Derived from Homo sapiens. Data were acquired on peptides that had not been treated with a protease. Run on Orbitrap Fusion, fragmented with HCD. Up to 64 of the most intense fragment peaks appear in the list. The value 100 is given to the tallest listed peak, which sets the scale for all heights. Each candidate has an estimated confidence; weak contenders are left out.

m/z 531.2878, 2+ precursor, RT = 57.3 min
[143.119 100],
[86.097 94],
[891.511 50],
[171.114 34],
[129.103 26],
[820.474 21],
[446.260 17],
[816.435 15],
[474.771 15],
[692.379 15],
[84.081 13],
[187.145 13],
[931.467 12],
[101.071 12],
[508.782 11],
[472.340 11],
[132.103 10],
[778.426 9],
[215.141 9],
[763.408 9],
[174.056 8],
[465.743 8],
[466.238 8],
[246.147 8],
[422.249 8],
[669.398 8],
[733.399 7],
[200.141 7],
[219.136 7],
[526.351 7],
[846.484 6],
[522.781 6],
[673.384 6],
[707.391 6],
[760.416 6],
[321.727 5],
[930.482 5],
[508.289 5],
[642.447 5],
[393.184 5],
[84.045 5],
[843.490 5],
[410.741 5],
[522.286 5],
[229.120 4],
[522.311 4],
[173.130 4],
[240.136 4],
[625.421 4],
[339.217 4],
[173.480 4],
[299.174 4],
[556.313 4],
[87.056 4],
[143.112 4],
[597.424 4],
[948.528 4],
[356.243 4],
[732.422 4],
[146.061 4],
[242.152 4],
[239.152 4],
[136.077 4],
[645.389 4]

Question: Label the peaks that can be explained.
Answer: y1 = 132.103, y2 = 246.147, y3 = 393.184, y6 = 763.408, b2 = 171.114, b3 = 299.174, b5 = 556.313, b6 = 669.398, b7 = 816.435, b8 = 930.482, b8 2+ = 465.743, y2-NH3 = 229.120, a2 = 143.119, precursor-H2O 2+ = 522.286, precursor-NH3 2+ = 522.781, int(LQ) = 242.152, immonium E-H2O = 84.045, immonium K-NH3 = 84.081, immonium L/I = 86.097, immonium N = 87.056, immonium Q = 101.071

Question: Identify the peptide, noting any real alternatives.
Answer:
- GLQKELM(+15.99)NL - 99%

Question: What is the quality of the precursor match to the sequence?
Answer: Taking 531.2866 as the calculated m/z, the error equals +2.2 ppm.

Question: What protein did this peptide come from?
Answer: Prolyl 3-hydroxylase OGFOD1 (OGFOD1, Q8N543), residues 78 to 86.